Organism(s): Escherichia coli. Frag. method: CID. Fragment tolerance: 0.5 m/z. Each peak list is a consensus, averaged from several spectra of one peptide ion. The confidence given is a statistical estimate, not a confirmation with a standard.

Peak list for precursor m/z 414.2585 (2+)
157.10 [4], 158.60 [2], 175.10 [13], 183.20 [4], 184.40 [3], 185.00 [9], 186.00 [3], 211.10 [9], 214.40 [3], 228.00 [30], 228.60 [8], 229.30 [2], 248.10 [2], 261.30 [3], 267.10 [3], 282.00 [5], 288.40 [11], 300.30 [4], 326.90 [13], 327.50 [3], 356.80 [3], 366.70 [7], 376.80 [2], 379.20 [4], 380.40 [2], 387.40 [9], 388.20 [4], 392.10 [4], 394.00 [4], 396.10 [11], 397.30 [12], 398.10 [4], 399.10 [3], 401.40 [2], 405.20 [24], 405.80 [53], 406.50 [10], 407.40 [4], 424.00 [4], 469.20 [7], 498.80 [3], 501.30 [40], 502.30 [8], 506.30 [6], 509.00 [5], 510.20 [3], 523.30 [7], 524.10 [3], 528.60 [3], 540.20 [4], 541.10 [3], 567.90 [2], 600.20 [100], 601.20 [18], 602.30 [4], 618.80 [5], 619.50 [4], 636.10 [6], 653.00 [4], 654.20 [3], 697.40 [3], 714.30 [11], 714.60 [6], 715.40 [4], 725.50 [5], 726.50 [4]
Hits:
1. LNVNVLR, probability 0.99
Modified residues: none
Molecular formula: C36H66N12O10
Theoretical neutral mass: 826.5025 Da
From protein: Autonomous glycyl radical cofactor (grcA, P68066)
Protein positions: 73-79
Species: Escherichia coli
Identified fragments:
157.10: y1-H2O
175.10: y1
211.10: b2-NH3
228.00: b2
288.40: y2
387.40: y3
405.20: precursor-H2O^2+
501.30: y4
502.30: y4 isotope
523.30: b5-NH3
540.20: b5
600.20: y5
601.20: y5 isotope
697.40: y6-NH3
714.30: y6